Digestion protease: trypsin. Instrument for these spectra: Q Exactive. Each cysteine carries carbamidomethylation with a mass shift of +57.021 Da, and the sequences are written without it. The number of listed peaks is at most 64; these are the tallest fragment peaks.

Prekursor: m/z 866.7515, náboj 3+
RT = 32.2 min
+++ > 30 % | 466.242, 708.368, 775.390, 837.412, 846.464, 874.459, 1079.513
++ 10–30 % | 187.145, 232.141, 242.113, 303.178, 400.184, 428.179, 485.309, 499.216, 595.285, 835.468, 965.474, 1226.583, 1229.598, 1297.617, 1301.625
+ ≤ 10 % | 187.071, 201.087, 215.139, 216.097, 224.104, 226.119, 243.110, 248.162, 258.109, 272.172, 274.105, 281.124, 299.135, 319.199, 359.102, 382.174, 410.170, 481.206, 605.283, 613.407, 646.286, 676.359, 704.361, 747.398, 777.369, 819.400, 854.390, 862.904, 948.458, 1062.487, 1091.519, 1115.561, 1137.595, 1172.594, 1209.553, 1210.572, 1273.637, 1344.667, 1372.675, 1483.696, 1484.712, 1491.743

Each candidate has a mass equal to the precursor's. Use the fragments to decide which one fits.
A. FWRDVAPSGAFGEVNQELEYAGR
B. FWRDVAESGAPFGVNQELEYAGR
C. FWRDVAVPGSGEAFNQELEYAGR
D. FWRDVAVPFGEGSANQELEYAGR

C: FWRDVAVPGSGEAFNQELEYAGR. Count of matched b and y ions: 11 for A, 11 for B, 20 for C and 13 for D.

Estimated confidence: 0.99
Assignments: 232.141 [y2], 303.178 [y3], 466.242 [y4], 595.285 [y5], 708.368 [y6], 837.412 [y7], 965.474 [y8], 1079.513 [y9], 1226.583 [y10], 1297.617 [y11], 1483.696 [y13], 862.904 [y16++], 605.283 [b4], 704.361 [b5], 775.390 [b6], 874.459 [b7], 1115.561 [b10], 1172.594 [b11], 1301.625 [b12], 1372.675 [b13], 819.400 [y7-H2O], 1062.487 [y9-NH3], 1209.553 [y10-NH3], 854.390 [y16-NH3++], 676.359 [a5], 747.398 [a6], 846.464 [a7], 1273.637 [a12], 1344.667 [a13], 187.071 [int. GE], 201.087 [int. EA], 224.104 [int. PGS-H2O], 242.113 [int. PGS], 243.110 [int. NQ], 258.109 [int. QE], 274.105 [int. SGE], 299.135 [int. PGSG], 428.179 [int. PGSGE], 499.216 [int. PGSGEA], 1484.712 [y13 isotope]